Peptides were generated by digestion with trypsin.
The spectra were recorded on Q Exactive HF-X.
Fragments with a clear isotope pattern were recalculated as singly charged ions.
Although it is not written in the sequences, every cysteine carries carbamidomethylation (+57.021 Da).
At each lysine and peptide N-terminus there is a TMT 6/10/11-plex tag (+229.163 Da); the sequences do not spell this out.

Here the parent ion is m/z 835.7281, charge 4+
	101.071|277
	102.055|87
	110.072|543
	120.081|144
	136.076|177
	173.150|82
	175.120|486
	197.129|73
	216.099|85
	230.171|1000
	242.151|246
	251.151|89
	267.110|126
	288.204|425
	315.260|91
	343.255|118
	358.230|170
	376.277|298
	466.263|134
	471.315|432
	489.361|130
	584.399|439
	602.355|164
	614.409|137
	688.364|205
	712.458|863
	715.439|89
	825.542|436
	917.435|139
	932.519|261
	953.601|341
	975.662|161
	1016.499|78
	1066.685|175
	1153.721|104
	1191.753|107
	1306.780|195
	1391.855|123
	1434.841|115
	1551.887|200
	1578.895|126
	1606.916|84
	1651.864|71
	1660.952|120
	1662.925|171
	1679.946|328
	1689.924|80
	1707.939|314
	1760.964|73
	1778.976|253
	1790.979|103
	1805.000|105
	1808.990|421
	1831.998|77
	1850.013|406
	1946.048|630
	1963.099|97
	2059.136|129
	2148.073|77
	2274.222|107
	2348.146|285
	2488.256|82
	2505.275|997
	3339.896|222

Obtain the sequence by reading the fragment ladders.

From precursor m/z 835.7281 and charge 4+, the neutral mass comes to 3338.883 Da.

y-ion ladder, read starting at the C-terminus, from H2O plus a proton (19.018):
y1 376.277: +357.259 = K(+229.16)
y2 489.361: +113.084 = L/I
y4 975.662: +486.301 = possibly E + K(+229.16)
y ion 1391.855: +416.193 = residues not identified by this step
y ion 1551.887: +160.032 = C(+57.02)
y ion 1679.946: +128.059 = Q
y ion 1808.990: +129.044 = E
y ion 1946.048: +137.058 = H
y ion 2059.136: +113.088 = L/I
y ion 2274.222: +215.086 = possibly N + T, or Q + S
Last y ion to MH+: 1065.67 = residues not identified by this step

Reading the b ions from the N-terminus, with a proton (1.007) as the start:
b1 343.255: +342.248 = L/I with the terminal +229.16
b ion 471.315: +128.060 = possibly Q, or A + G
b ion 584.399: +113.084 = L/I
b ion 712.458: +128.059 = Q
b ion 825.542: +113.084 = L/I
b ion 953.601: +128.059 = Q
b ion 1066.685: +113.084 = L/I
b ion 1153.721: +87.036 = S
b ion 1660.952: +507.231 = residues not identified by this step

Given the precursor mass, the b ion at 1153.721 and the y ion at 2059.136 break bonds that are 128.04 apart: Q

The steps fix L[128.060]LQLQLSQLHEQC[416.193][486.301]LK, where a mass stands for residues that they leave open. Read L as L or I.

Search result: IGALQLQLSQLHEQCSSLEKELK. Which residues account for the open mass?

- GA: calculated 128.059, observed 128.060
- SSLE: calculated 416.191, observed 416.193
- K[TMT6plex]E: calculated 486.300, observed 486.301
The whole peptide comes to 3338.884 Da, against 3338.883 measured.

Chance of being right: 99%
Peak annotations: 376.277 is y1, 489.361 is y2, 975.662 is y4, 1391.855 is y8, 1551.887 is y9, 1679.946 is y10, 1808.990 is y11, 1946.048 is y12, 2059.136 is y13, 2274.222 is y15, 343.255 is b1, 471.315 is b3, 584.399 is b4, 712.458 is b5, 825.542 is b6, 953.601 is b7, 1066.685 is b8, 1153.721 is b9, 1660.952 is b13, 1662.925 is y10-NH3, 1790.979 is y11-H2O, 315.260 is a1, 3339.896 is precursor, 216.099 is int(SQ), 242.151 is int(LQ), 251.151 is int(LH), 267.110 is int(HE), 101.071 is immonium Q, 102.055 is immonium E, 110.072 is immonium H, 230.171 is tag ion